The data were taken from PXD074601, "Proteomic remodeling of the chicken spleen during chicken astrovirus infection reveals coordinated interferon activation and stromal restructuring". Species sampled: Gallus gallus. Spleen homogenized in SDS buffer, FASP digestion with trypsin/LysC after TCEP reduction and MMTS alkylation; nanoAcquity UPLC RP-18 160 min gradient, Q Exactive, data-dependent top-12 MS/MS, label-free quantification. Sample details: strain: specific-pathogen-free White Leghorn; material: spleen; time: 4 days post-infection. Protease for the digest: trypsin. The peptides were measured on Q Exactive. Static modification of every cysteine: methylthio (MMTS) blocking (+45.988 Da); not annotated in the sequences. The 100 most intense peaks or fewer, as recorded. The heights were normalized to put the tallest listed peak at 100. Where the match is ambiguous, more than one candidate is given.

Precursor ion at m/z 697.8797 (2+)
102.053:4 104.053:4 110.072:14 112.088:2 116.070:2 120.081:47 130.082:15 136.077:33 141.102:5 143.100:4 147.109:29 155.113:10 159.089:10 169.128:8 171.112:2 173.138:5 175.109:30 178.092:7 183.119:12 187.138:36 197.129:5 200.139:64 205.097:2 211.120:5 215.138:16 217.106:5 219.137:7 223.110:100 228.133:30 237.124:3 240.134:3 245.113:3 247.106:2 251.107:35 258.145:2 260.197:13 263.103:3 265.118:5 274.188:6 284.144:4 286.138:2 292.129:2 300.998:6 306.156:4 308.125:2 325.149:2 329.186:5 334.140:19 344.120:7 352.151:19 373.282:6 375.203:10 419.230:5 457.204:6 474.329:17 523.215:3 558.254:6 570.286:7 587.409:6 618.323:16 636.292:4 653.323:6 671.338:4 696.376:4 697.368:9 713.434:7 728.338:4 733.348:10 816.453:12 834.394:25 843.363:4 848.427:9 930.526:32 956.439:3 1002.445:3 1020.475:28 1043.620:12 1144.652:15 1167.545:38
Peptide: SYTLNNDITLLK
P(correct): 99%
Modifications: none; Chemical formula: C62H103N15O21; Bonds covered: 7 of 11; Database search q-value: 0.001; Taxon: Gallus gallus; Residues whose order the peaks leave open: S1-Y2, N5-D7, L11-K12
Annotation: 260.20 -> y2 +LK, 373.28 -> y3 +L, 474.33 -> y4 +T, 587.41 -> y5 +I, 930.53 -> y8 +NND, 1043.62 -> y9 +L, 1144.65 -> y10 +T, 251.11 -> b2 +SY, 352.15 -> b3 +T, 334.14 -> b3-H2O, 223.11 -> a2, 344.12 -> int NND, 457.20 -> int LNND, 136.08 -> immonium Y